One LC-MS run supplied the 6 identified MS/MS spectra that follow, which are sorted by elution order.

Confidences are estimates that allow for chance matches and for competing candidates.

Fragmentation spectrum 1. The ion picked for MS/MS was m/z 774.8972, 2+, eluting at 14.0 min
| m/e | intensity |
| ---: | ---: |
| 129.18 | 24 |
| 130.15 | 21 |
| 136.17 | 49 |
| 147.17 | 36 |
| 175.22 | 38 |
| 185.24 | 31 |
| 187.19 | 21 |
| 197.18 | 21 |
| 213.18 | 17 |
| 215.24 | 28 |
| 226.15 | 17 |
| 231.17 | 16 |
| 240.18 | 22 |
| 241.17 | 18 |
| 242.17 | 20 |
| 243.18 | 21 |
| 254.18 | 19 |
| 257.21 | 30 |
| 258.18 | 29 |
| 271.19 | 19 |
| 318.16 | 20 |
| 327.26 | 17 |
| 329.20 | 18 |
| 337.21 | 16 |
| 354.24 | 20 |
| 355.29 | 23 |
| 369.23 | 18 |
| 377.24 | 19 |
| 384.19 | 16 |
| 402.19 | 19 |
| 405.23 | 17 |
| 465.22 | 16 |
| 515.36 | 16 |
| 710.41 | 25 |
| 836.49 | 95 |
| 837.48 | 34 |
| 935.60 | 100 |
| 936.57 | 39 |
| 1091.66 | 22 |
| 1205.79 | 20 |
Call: ITENGVVGSSTTVER
Reliability: secure, 99%
PTMs: none
Molecular formula: C63H109N19O26
Protein's organism: Apis mellifera
Stretches of unproven order: I1-T2, G8-E14
Peak identities:
  935.60 y9
  836.49 y8
  936.57 y9 iso1
  175.22 y1
  837.48 y8 iso1
  215.24 b2
  1091.66 y11
  187.19 a2
  197.18 b2-H2O
  1205.79 y12
  327.26 b3-NH3
  515.36 b5

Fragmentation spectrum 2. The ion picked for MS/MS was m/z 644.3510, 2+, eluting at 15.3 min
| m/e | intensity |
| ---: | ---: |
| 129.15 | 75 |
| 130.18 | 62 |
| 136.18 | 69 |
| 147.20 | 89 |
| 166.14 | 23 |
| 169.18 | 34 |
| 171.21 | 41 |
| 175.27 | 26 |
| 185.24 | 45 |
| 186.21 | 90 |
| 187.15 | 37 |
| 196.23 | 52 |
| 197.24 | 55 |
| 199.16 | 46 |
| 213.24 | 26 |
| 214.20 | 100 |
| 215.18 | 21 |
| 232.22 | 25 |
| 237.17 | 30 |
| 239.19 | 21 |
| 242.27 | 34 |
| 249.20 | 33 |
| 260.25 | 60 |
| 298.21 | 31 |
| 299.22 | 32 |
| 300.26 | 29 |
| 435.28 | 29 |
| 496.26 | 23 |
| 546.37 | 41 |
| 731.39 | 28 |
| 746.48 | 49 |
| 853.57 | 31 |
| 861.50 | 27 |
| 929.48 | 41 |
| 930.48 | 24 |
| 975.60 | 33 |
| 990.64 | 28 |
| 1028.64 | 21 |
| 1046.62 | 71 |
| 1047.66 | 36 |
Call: TPVHTTYEVLK
Reliability: secure, 99%
PTMs: none
Molecular formula: C59H94N14O18
Stretches of unproven order: T1-P2, T5-E8
Peak identities:
  147.20 y1
  129.15 y1-H2O
  136.18 imm. Y
  260.25 y2
  199.16 b2
  171.21 a2
  929.48 b8
  242.27 y2-H2O
  853.57 y7
  298.21 b3
  435.28 b4
  990.64 y8
  930.48 b8 iso1
  496.26 y8++
  1028.64 b9

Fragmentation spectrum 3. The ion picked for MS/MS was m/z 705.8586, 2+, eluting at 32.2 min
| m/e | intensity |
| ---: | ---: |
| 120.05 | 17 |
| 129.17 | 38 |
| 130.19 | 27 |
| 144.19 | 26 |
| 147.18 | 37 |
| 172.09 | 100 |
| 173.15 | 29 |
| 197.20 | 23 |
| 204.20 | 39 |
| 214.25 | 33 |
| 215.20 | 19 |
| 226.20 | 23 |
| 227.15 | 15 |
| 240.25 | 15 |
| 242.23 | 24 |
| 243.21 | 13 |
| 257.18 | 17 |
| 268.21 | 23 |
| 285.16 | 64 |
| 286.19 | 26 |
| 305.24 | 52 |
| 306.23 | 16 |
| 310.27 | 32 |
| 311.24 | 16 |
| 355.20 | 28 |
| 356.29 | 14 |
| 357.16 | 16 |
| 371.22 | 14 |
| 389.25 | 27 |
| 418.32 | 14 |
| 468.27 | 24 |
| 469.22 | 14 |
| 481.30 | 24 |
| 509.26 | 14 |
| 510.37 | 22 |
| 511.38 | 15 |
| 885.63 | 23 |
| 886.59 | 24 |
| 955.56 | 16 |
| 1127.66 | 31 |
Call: NGITADSIESIYK
Reliability: probable, 90%
PTMs: none
Molecular formula: C61H99N15O23
Protein's organism: Apis mellifera
Stretches of unproven order: N1-G2, T4-E9, S10-I11
Peak identities:
  172.09 b2
  285.16 b3
  129.17 y1-H2O
  147.18 y1
  310.27 y2
  144.19 a2
  268.21 b3-NH3
  510.37 y4
  257.18 a3

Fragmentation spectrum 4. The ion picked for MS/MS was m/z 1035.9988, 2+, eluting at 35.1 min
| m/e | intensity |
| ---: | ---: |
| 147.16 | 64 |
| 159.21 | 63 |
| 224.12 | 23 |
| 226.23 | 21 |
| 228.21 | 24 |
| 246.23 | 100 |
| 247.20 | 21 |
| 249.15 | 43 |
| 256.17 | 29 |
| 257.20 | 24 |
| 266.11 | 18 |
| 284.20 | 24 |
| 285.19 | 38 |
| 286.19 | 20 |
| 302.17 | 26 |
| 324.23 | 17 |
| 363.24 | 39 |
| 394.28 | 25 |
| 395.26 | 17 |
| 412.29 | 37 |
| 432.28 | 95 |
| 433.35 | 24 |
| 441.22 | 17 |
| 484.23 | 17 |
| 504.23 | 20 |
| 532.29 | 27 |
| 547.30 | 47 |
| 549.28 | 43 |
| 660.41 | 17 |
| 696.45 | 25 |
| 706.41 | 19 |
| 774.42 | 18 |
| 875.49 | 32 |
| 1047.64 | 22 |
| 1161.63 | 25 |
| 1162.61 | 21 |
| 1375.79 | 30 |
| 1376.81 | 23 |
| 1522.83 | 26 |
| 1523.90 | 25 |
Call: WPQHFTLNGDTNIDGEVK
Reliability: secure, 99%
PTMs: none
Molecular formula: C92H135N25O30
Protein's organism: Apis mellifera
Stretches of unproven order: W1-P2, T6-L7, G9-D10, G15-E16
Peak identities:
  246.23 y2
  432.28 y4
  147.16 y1
  547.30 y5
  549.28 b4
  412.29 b3
  875.49 y8
  1375.79 y13
  256.17 a2
  532.29 b4-NH3
  1522.83 y14
  394.28 b3-H2O
  1523.90 y14 iso1
  696.45 b5
  1161.63 y11
  284.20 b2
  433.35 y4 iso1
  228.21 y2-H2O
  1376.81 y13 iso1
  1047.64 y10
  1162.61 y11 iso1
  706.41 b12++
  266.11 b2-H2O
  774.42 y7
  660.41 y6

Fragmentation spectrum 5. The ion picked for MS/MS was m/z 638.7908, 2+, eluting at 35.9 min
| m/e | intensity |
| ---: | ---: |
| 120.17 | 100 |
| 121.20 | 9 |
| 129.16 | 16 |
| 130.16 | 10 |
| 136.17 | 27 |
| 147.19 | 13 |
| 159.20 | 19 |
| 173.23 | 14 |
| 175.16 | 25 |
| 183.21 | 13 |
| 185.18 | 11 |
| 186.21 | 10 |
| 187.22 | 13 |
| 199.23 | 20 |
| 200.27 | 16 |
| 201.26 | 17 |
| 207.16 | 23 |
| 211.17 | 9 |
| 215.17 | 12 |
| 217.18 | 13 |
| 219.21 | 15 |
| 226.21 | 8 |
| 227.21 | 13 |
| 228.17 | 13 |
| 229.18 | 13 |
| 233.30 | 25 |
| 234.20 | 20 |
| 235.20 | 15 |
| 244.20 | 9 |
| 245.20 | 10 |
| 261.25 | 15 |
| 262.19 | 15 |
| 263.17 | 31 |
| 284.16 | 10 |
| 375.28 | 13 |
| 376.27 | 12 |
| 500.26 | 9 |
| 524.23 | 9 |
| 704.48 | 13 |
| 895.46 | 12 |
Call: FSFNEQWYR
Reliability: probable, 95%
PTMs: none
Molecular formula: C61H77N15O16
Protein's organism: Apis mellifera
Stretches of unproven order: F1-F3, N4-Q6, W7-Y8
Peak identities:
  136.17 imm. Y
  175.16 y1
  207.16 a2
  159.20 imm. W
  217.18 b2-H2O
  895.46 y6
  524.23 y3

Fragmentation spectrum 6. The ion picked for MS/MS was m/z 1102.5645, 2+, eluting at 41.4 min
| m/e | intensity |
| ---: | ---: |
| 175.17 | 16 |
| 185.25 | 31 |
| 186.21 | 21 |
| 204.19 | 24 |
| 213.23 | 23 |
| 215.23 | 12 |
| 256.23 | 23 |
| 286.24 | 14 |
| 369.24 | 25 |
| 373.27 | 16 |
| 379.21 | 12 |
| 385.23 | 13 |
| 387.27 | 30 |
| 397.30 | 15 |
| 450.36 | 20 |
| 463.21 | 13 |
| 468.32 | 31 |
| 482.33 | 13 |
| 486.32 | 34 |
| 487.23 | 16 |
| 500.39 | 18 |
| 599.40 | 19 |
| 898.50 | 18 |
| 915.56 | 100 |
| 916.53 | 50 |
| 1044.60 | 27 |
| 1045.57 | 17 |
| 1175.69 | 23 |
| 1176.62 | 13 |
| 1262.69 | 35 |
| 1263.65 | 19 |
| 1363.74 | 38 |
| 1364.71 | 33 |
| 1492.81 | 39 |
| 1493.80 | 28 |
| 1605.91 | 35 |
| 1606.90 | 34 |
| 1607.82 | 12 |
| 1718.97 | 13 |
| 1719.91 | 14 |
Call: VLTTAILETSMEPVNTNTNR
Reliability: secure, 99%
PTMs: none
Molecular formula: C92H158N26O34S
Protein's organism: Apis mellifera
Stretches of unproven order: V1-L2, T3-A5, P13-N19
Peak identities:
  915.56 y8
  916.53 y8 iso1
  1492.81 y13
  1363.74 y12
  1605.91 y14
  1262.69 y11
  1606.90 y14 iso1
  486.32 b5
  1364.71 y12 iso1
  468.32 b5-H2O
  185.25 a2
  387.27 a4
  1493.80 y13 iso1
  1044.60 y9
  1175.69 y10
  213.23 b2
  599.40 b6
  1263.65 y11 iso1
  898.50 y8-NH3
  1045.57 y9 iso1
  175.17 y1
  373.27 y3-NH3
  397.30 b4-H2O
  286.24 a3
  1719.91 y15 iso1
  1718.97 y15
  1176.62 y10 iso1

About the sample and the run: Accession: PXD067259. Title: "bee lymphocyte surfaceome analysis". The sample was obtained from Apis mellifera. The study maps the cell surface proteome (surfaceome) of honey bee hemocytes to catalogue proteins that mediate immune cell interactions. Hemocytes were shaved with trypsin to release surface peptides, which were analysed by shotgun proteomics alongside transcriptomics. The sample: material: hemocytes; extract: cell-surface tryptic shaving peptides. Digestion of the proteins employed trypsin. The instrument was Orbitrap Exploris 240, and the fragmentation method was HCD. The fragment scans are low resolution (about ±0.5 m/z).